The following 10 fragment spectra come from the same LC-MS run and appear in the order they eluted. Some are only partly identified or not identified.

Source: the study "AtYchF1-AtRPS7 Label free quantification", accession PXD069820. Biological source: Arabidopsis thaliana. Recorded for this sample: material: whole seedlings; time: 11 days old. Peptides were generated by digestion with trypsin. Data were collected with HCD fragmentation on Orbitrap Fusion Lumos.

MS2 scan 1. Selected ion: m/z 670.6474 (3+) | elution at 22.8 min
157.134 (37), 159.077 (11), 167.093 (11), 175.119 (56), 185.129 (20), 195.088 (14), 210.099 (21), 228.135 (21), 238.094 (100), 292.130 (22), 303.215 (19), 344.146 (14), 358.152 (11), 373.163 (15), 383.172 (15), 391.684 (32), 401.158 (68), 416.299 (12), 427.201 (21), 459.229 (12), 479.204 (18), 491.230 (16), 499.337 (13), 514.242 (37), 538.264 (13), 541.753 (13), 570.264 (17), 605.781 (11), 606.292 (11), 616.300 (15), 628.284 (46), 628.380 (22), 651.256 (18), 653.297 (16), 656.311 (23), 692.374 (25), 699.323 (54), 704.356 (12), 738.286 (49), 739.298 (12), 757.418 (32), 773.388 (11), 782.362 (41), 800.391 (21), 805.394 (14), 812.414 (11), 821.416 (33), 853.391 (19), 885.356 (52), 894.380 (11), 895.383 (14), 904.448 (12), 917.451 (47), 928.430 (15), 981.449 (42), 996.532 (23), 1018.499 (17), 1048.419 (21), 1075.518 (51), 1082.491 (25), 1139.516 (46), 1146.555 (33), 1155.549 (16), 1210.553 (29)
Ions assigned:
| m/z | ion |
|---|---|
| 175.119 | y1 |
| 303.215 | y2 |
| 416.299 | y3 |
| 692.374 | y5 |
| 821.416 | y6 |
| 981.449 | y7 |
| 491.230 | y7²⁺ |
| 1082.491 | y8 |
| 541.753 | y8²⁺ |
| 1139.516 | y9 |
| 570.264 | y9²⁺ |
| 1210.553 | y10 |
| 605.781 | y10²⁺ |
| 656.311 | y11²⁺ |
| 805.394 | y14²⁺ |
| 238.094 | b2 |
| 401.158 | b3 |
| 514.242 | b4 |
| 628.284 | b5 |
| 699.323 | b6 |
| 928.430 | b9 |
| 499.337 | y4-CH4SO |
| 628.380 | y5-CH4SO |
| 757.418 | y6-CH4SO |
| 917.451 | y7-CH4SO |
| 459.229 | y7-CH4SO²⁺ |
| 1018.499 | y8-CH4SO |
| 1075.518 | y9-CH4SO |
| 538.264 | y9-CH4SO²⁺ |
| 1146.555 | y10-CH4SO |
| 773.388 | y14-CH4SO²⁺ |
| 782.362 | b7-H2O |
| 391.684 | b7-H2O²⁺ |
| 853.391 | b8-H2O |
| 427.201 | b8-H2O²⁺ |
| 210.099 | a2 |
| 373.163 | a3 |
| 159.077 | int(GT) |
| 228.135 | int(LN) |
Candidate sequences:
  (carb)-GHYLNATAGTC(cam)EEM(ox)IKR	toss-up
  (carb)-GHYLNATAGTC(cam)EEM(ox)LKR	toss-up
The I/L forms fit the peaks equally well.

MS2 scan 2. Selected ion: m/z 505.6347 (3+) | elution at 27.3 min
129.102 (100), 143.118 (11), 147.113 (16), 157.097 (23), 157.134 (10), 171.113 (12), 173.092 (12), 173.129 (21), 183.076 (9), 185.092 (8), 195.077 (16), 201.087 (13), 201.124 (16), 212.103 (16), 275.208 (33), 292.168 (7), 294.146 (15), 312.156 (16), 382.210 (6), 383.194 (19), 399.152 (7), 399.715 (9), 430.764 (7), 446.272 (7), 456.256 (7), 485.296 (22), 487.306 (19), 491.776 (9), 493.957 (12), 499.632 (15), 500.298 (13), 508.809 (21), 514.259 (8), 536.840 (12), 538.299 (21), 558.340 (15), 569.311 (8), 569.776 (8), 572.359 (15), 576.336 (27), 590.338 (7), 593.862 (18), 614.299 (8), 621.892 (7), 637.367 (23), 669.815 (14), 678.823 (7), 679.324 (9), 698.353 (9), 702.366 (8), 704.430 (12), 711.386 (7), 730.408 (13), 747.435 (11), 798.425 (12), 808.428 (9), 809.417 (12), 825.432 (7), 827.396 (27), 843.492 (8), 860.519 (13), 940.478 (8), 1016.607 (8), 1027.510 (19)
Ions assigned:
| m/z | ion |
|---|---|
| 147.113 | y1 |
| 275.208 | y2 |
| 576.336 | y5 |
| 747.435 | y6 |
| 860.519 | y7 |
| 430.764 | y7²⁺ |
| 1016.607 | y9 |
| 508.809 | y9²⁺ |
| 558.340 | y10²⁺ |
| 593.862 | y11²⁺ |
| 129.102 | y1-H2O |
| 730.408 | y6-NH3 |
| 843.492 | y7-NH3 |
| 500.298 | y9-NH3²⁺ |
| 212.103 | b2-H2O |
| 312.156 | b3-NH3 |
| 382.210 | b4-H2O |
| 383.194 | b4-NH3 |
| 538.299 | b6-H2O |
| 637.367 | b7-H2O |
| 499.632 | p-H2O³⁺ |
Candidate sequences:
  QTVAVGVIK(carb)SVDKK	very likely

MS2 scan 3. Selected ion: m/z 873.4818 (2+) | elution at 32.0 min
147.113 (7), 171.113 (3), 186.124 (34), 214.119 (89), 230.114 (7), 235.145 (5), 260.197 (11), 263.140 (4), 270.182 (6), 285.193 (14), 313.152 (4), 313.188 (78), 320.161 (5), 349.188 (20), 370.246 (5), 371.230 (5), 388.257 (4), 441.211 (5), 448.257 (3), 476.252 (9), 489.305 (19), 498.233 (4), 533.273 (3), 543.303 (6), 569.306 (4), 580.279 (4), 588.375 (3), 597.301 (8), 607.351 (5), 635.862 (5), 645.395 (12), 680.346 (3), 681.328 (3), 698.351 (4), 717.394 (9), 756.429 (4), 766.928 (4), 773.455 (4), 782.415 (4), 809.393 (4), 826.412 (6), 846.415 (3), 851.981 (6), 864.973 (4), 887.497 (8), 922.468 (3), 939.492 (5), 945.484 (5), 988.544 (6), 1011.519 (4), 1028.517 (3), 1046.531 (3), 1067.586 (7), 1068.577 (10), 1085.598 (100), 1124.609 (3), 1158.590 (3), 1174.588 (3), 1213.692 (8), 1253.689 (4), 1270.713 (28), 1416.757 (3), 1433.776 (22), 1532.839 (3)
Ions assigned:
| m/z | ion |
|---|---|
| 147.113 | y1 |
| 260.197 | y2 |
| 388.257 | y3 |
| 489.305 | y4 |
| 588.375 | y5 |
| 645.395 | y6 |
| 773.455 | y7 |
| 887.497 | y8 |
| 988.544 | y9 |
| 1085.598 | y10 |
| 543.303 | y10²⁺ |
| 1213.692 | y11 |
| 607.351 | y11²⁺ |
| 1270.713 | y12 |
| 635.862 | y12²⁺ |
| 1433.776 | y13 |
| 717.394 | y13²⁺ |
| 1532.839 | y14 |
| 766.928 | y14²⁺ |
| 214.119 | b2 |
| 313.188 | b3 |
| 476.252 | b4 |
| 533.273 | b5 |
| 1158.590 | b11 |
| 370.246 | y3-H2O |
| 371.230 | y3-NH3 |
| 756.429 | y7-NH3 |
| 1067.586 | y10-H2O |
| 1068.577 | y10-NH3 |
| 1253.689 | y12-NH3 |
| 1416.757 | y13-NH3 |
| 186.124 | a2 |
| 285.193 | a3 |
| 448.257 | a4 |
| 864.973 | p-NH3²⁺ |
| 230.114 | int(TQ) |
| 235.145 | int(VY-CO) |
| 263.140 | int(VY) |
| 313.152 | int(PTN) |
| 320.161 | int(VYG) |
| 349.188 | int(YGK) |
| 441.211 | int(PTNQ) |
| 498.233 | int(PTNQG) |
| 597.301 | int(PTNQGV) |
Candidate sequences:
  (carb)-GIVYGKPTNQGVTQLK	very likely

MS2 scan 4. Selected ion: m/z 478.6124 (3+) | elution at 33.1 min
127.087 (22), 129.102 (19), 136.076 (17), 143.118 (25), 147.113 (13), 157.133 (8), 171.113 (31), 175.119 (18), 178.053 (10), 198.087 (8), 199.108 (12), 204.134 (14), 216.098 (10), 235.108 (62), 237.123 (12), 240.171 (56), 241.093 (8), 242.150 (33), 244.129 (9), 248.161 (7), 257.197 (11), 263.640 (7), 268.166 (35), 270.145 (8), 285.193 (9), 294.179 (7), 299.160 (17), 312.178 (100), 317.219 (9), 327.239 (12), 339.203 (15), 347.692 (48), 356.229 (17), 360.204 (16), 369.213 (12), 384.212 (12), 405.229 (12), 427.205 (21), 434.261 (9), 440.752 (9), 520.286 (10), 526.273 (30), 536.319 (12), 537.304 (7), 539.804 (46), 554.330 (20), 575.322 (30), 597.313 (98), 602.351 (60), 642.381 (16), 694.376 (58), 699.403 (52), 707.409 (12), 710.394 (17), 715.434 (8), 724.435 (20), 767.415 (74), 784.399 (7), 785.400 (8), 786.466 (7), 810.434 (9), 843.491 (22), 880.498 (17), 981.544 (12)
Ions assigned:
| m/z | ion |
|---|---|
| 175.119 | y1 |
| 312.178 | y2 |
| 427.205 | y3 |
| 526.273 | y4 |
| 263.640 | y4²⁺ |
| 597.313 | y5 |
| 299.160 | y5²⁺ |
| 710.394 | y6 |
| 767.415 | y7 |
| 384.212 | y7²⁺ |
| 880.498 | y8 |
| 440.752 | y8²⁺ |
| 981.544 | y9 |
| 539.804 | y10²⁺ |
| 360.204 | y10³⁺ |
| 575.322 | y11²⁺ |
| 285.193 | b2 |
| 356.229 | b3 |
| 554.330 | b5 |
| 724.435 | b7 |
| 268.166 | b2-NH3 |
| 339.203 | b3-NH3 |
| 536.319 | b5-H2O |
| 537.304 | b5-NH3 |
| 707.409 | b7-NH3 |
| 257.197 | a2 |
| 143.118 | int(IG-CO) |
| 171.113 | int(IG) |
| 199.108 | int(PT) |
| 242.150 | int(GIA) |
| 270.145 | int(APT) |
| 369.213 | int(PTIG) |
Candidate sequences:
  (carb)-KLAPTIGIAVDHR	likely

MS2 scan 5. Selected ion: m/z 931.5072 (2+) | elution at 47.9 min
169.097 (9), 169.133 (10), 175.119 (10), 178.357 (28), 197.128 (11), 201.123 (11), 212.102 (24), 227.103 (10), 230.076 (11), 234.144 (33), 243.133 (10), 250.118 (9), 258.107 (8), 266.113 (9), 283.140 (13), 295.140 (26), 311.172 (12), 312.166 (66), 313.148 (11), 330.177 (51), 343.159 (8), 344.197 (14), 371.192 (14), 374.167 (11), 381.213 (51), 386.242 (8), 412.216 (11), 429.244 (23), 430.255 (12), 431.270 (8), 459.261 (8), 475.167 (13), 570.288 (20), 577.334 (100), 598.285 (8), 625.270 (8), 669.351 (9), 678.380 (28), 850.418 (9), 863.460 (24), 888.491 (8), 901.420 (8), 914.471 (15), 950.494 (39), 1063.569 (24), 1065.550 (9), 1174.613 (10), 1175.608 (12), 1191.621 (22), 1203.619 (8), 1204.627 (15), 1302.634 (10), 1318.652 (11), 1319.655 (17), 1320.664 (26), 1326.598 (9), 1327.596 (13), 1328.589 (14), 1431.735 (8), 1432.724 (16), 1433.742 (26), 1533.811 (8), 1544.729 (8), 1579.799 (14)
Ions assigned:
| m/z | ion |
|---|---|
| 234.144 | y2 |
| 381.213 | y3 |
| 577.334 | y5 |
| 678.380 | y6 |
| 863.460 | y8 |
| 950.494 | y9 |
| 1063.569 | y10 |
| 1320.664 | y12 |
| 330.177 | b3 |
| 429.244 | b4 |
| 1174.613 | y11-NH3 |
| 312.166 | b3-H2O |
| 313.148 | b3-NH3 |
| 412.216 | b4-NH3 |
| 169.133 | int(PV-CO) |
| 197.128 | int(PV) |
| 201.123 | int(LS) |
| 243.133 | int(LE) |
| 258.107 | int(EQ) |
| 344.197 | int(PVF) |
| 371.192 | int(LEQ) |
| 374.167 | int(SGQT) |
| 1175.608 | y11-NH3 iso1 |
Candidate sequences:
  ASK(carb)VLEQLSGQTPVFSK	very likely
  (carb)-ASKVLEQLSGQTPVFSK	long shot
The doubt is over which residue is modified.

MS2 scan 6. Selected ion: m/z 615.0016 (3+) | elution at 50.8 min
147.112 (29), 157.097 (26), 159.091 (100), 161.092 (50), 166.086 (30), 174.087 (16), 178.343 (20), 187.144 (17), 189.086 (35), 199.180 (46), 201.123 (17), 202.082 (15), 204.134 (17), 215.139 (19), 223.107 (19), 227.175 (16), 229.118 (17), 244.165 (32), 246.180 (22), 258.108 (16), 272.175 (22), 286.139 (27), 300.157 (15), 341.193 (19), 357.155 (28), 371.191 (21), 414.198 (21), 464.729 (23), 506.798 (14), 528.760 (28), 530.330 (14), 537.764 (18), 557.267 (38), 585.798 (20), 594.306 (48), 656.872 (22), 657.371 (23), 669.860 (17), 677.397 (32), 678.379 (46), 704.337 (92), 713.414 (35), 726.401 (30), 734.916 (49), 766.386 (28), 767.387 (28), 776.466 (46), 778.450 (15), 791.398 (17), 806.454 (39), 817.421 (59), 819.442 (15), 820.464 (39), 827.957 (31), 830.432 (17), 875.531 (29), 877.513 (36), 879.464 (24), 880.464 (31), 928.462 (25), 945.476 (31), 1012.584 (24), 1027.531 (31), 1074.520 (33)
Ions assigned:
| m/z | ion |
|---|---|
| 147.112 | y1 |
| 246.180 | y2 |
| 530.330 | y5 |
| 677.397 | y6 |
| 776.466 | y7 |
| 875.531 | y8 |
| 1012.584 | y9 |
| 506.798 | y9²⁺ |
| 678.379 | y12²⁺ |
| 734.916 | y13²⁺ |
| 827.957 | y14²⁺ |
| 189.086 | b2 |
| 669.860 | y12-NH3²⁺ |
| 726.401 | y13-NH3²⁺ |
| 819.442 | y14-NH3²⁺ |
| 357.155 | b3-H2O |
| 161.092 | a2 |
| 286.139 | int(LDG) |
| 159.091 | Imm-W |
Candidate sequences:
  TSWLDGK(carb)HVVFGQVVK	very likely

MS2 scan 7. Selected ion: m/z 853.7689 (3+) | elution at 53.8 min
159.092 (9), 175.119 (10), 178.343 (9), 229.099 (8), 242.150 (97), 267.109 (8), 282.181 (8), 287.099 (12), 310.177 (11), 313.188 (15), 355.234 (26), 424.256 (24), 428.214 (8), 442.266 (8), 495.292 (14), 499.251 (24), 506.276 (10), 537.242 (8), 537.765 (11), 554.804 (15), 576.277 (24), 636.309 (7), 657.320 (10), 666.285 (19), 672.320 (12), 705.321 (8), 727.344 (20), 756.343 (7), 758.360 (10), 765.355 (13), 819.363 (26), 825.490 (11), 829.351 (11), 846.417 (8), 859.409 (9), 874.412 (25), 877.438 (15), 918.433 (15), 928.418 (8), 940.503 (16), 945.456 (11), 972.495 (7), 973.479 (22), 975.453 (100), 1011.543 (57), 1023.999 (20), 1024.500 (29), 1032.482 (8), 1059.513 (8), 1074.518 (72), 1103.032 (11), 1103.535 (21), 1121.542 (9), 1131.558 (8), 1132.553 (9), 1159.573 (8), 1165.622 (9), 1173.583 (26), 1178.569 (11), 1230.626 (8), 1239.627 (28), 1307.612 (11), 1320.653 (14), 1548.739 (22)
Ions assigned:
| m/z | ion |
|---|---|
| 310.177 | y2 |
| 576.277 | y4 |
| 705.321 | y5 |
| 819.363 | y6 |
| 918.433 | y7 |
| 975.453 | y8 |
| 1074.518 | y9 |
| 537.765 | y9²⁺ |
| 1173.583 | y10 |
| 1320.653 | y11 |
| 1548.739 | y13 |
| 1023.999 | y18²⁺ |
| 1059.513 | y19²⁺ |
| 1103.032 | y20²⁺ |
| 1159.573 | y21²⁺ |
| 242.150 | b2 |
| 355.234 | b3 |
| 442.266 | b4 |
| 825.490 | b8 |
| 940.503 | b9 |
| 1011.543 | b10 |
| 506.276 | b10²⁺ |
| 554.804 | b11²⁺ |
| 1239.627 | b12 |
| 859.409 | y15-NH3²⁺ |
| 424.256 | b4-H2O |
| 495.292 | b5-H2O |
| 229.099 | int(PM) |
| 267.109 | int(EH) |
| 313.188 | int(PSK) |
| 428.214 | int(PSKD) |
| 499.251 | int(PSKDA) |
| 1024.500 | y18²⁺ iso1 |
| 1103.535 | y20²⁺ iso1 |
Candidate sequences:
  (carb)-VVISAPSKDAPMFVVGVNEHEYK	likely

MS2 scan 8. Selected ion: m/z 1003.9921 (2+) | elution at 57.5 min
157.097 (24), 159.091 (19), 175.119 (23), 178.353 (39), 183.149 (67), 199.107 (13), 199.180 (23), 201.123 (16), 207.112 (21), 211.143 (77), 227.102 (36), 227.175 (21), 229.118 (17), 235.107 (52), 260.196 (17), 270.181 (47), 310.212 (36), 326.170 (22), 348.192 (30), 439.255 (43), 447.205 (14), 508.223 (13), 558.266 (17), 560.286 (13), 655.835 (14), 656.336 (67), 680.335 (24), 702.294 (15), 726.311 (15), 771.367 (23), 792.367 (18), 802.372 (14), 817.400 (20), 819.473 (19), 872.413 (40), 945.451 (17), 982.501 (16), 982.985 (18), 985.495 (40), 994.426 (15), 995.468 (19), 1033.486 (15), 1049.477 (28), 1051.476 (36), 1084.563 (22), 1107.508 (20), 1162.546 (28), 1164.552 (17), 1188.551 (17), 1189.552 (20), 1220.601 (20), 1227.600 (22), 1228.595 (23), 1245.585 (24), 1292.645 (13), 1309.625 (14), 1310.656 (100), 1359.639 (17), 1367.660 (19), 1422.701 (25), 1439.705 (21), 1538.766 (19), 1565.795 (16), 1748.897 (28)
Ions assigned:
| m/z | ion |
|---|---|
| 680.335 | y8 |
| 817.400 | y9 |
| 945.451 | y11 |
| 1188.551 | y13 |
| 1245.585 | y14 |
| 157.097 | b1 |
| 270.181 | b2 |
| 1309.625 | b12-H2O |
| 995.468 | p-NH3²⁺ |
| 159.091 | Imm-W |
| 1189.552 | y13 iso1 |
Candidate sequences:
  (carb)-IIIDTYGGWGAHGGGAFSGK	long shot

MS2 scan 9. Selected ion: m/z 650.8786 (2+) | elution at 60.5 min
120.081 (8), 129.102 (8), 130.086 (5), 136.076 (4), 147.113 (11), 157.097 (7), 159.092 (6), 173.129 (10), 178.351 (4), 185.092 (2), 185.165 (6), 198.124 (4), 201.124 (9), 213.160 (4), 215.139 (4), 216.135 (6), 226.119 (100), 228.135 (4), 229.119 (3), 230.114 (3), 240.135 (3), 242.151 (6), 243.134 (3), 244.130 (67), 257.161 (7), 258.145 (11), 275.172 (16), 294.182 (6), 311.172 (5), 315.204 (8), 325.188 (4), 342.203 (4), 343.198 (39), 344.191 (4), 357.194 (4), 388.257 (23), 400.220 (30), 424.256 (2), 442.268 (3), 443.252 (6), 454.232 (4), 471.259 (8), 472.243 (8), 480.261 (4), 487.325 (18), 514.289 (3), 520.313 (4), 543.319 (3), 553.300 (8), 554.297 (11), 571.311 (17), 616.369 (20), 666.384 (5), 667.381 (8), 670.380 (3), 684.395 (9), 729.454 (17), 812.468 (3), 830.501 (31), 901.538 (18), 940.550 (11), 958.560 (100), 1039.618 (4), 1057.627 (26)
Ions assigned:
| m/z | ion |
|---|---|
| 147.113 | y1 |
| 275.172 | y2 |
| 388.257 | y3 |
| 487.325 | y4 |
| 616.369 | y5 |
| 729.454 | y6 |
| 830.501 | y7 |
| 901.538 | y8 |
| 958.560 | y9 |
| 1057.627 | y10 |
| 244.130 | b2 |
| 343.198 | b3 |
| 400.220 | b4 |
| 471.259 | b5 |
| 129.102 | y1-H2O |
| 130.086 | y1-NH3 |
| 257.161 | y2-H2O |
| 258.145 | y2-NH3 |
| 442.268 | y8-H2O²⁺ |
| 940.550 | y9-H2O |
| 1039.618 | y10-H2O |
| 520.313 | y10-H2O²⁺ |
| 226.119 | b2-H2O |
| 325.188 | b3-H2O |
| 554.297 | b6-H2O |
| 667.381 | b7-H2O |
| 216.135 | a2 |
| 315.204 | a3 |
| 157.097 | int(VG) |
| 185.165 | int(IV-CO) |
| 201.124 | int(EV-CO) |
| 213.160 | int(IV) |
| 215.139 | int(TL) |
| 228.135 | int(VGA) |
| 229.119 | int(EV) |
| 230.114 | int(GAT) |
| 242.151 | int(IQ) |
| 243.134 | int(LE) |
| 342.203 | int(LEV) |
| 443.252 | int(TLEV) |
Candidate sequences:
  (carb)-SIVGATLEVIQK	very likely

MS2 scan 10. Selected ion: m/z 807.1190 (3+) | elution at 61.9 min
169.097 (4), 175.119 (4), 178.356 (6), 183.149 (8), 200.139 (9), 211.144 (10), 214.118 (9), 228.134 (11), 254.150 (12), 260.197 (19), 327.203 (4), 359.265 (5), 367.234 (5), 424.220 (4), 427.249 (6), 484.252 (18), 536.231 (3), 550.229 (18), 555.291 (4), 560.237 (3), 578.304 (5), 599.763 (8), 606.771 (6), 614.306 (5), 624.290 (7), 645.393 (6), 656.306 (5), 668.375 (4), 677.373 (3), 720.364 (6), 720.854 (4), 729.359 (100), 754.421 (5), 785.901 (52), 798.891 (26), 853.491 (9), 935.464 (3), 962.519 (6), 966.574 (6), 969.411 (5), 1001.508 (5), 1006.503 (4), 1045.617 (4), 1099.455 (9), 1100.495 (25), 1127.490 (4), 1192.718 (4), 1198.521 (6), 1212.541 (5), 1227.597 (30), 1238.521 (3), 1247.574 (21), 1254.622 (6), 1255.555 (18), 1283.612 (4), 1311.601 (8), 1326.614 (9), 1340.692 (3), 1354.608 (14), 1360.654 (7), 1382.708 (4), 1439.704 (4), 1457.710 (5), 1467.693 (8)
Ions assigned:
| m/z | ion |
|---|---|
| 175.119 | y1 |
| 484.252 | y4 |
| 555.291 | y5 |
| 668.375 | y6 |
| 1001.508 | y9 |
| 1227.597 | y11 |
| 614.306 | y11²⁺ |
| 1340.692 | y12 |
| 754.421 | b8 |
| 853.491 | b9 |
| 427.249 | b9²⁺ |
| 966.574 | b10 |
| 645.393 | b13²⁺ |
Candidate sequences:
  K(carb)GALNVGAVLILPEGFELAPPDR	likely